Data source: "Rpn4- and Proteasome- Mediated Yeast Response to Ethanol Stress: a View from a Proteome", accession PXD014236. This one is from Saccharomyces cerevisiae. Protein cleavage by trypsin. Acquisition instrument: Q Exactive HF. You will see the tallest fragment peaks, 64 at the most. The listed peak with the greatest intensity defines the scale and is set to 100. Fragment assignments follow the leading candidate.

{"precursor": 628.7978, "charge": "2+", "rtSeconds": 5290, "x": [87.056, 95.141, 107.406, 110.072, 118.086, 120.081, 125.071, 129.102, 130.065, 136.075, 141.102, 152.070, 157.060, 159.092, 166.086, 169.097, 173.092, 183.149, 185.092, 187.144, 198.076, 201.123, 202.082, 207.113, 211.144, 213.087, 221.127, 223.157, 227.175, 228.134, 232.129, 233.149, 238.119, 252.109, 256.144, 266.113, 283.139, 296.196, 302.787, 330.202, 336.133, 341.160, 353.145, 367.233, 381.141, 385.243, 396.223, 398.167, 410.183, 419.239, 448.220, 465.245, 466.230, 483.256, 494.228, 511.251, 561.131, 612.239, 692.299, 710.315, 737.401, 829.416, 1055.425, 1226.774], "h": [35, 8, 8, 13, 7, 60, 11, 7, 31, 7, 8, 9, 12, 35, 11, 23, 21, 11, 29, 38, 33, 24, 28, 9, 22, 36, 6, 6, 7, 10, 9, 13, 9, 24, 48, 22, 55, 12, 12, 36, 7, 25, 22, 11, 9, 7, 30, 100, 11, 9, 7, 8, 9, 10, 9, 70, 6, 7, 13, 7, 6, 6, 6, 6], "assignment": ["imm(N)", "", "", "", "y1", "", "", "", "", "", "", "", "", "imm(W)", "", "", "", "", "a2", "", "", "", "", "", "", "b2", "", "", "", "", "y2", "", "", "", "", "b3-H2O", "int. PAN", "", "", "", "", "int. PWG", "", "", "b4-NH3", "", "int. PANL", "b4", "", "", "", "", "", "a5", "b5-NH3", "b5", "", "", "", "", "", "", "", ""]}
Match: DPANLPWGSSNV
Confidence: favoured, 80%
Observed mass: 1255.581 Da